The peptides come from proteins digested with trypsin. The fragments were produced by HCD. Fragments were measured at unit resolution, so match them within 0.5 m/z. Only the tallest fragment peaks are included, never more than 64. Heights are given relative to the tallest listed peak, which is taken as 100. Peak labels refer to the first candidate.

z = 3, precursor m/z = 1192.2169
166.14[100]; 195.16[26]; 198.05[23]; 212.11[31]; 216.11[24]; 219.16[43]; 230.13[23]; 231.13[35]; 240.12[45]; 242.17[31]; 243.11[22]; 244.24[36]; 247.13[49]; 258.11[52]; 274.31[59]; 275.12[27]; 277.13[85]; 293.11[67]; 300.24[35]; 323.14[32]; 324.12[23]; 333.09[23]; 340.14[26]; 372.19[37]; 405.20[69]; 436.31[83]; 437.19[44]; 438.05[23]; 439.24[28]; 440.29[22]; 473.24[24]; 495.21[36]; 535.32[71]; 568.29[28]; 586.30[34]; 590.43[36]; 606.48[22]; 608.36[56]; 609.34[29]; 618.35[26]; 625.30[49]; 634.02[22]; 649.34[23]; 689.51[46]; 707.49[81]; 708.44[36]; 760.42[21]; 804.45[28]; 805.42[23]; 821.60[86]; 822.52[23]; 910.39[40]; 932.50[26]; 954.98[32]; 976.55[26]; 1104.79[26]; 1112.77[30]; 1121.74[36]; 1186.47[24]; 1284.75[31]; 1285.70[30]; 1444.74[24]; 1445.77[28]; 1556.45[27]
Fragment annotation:
166.14 → y1 +F
495.21 → b5
608.36 → b6 +I
707.49 → b7 +V
821.60 → b8 +N
1121.74 → b11 +GDQ
1284.75 → b12 +Y
1444.74 → b13 +C[Carbamidomethyl]
954.98 → b17++
590.43 → b6-H2O
689.51 → b7-H2O
804.45 → b8-NH3
976.55 → b10-NH3
242.17 → a3
1186.47 → parent-H2O+++
609.34 → b6 isotope
708.44 → b7 isotope
822.52 → b8 isotope
1285.70 → b12 isotope
Suggested sequence: ATPPQIVNGDQYC[Carbamidomethyl]GDYELFVEAVEQNTLQEF
P(correct): 90%
Error: +1.2 ppm | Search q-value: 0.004 | Residues the ladder does not order: A1-Q5, G9-Q11, G14-E17, L18-E30